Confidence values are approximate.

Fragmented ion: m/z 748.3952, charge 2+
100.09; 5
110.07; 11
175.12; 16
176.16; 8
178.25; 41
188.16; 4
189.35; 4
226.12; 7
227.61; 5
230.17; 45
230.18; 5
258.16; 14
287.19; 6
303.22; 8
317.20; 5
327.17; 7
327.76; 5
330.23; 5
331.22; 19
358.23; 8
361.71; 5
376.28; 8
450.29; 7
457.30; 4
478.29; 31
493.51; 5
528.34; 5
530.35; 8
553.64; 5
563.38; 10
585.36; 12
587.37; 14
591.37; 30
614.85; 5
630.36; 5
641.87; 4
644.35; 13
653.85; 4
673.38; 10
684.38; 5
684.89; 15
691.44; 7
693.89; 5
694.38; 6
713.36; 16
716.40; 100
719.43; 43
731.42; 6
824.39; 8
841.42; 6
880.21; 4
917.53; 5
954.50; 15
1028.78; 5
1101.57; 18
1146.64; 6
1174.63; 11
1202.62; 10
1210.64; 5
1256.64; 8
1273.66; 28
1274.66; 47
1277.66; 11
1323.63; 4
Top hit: [TMT6plex]-TFIQPTQEM[Oxidation]R (prob. 99%)
Molecular formula: C62[13C]4H107N16[15N]O20S
Calculated monoisotopic mass: 1494.7704 Da
Error: +3.7 ppm
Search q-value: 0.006
Source protein: Amidophosphoribosyltransferase (purF, B8FP02)
Taxon: Desulfitobacterium hafniense
Measured neutral mass: 1494.776 Da
Order not fixed by the main ion series: P5-T6, Q7-E8
Identified fragments: y1 (175.12); whole tag (230.17); y2-CH4SO (258.16); a1 (303.22); int. QPT (327.17); b1 (331.22); a2 (450.29); b2 (478.29); a3 (563.38); b3 (591.37); a4 (691.44); y6-CH4SO (713.36); prec-CH4SO 2+ (716.40); b4 (719.43); y7-CH4SO (841.42); b6 (917.53); y8-CH4SO (954.50); y9-CH4SO (1101.57); a8 (1146.64); b8 (1174.63)

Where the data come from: Organism: Desulfitobacterium hafniense DCB-2. Sample details: strain: DCB-2; material: cells; extract: OFF-Gel peptide fraction; fraction: 03. The protease used was trypsin. How were the spectra acquired? On Orbitrap Fusion Lumos, using HCD.